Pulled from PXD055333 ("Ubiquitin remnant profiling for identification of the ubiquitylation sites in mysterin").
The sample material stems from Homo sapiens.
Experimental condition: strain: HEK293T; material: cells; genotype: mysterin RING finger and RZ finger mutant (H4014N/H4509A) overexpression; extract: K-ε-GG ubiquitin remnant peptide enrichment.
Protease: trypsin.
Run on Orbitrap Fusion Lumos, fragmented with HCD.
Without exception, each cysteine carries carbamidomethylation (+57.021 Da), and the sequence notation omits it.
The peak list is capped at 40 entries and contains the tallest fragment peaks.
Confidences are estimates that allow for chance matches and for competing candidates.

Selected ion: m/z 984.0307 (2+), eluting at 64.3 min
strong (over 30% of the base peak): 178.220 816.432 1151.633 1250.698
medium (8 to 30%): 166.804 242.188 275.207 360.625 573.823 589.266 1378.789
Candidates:
1. GMSEALKVPSSTVEYLKK (confidence 60%)
Matched peaks: 1151.63 is y(10), 816.43 is b(8), 1250.70 is y(11), 1378.79 is y(12), 275.21 is y(2), 589.27 is b(6), 242.19 is internal-LK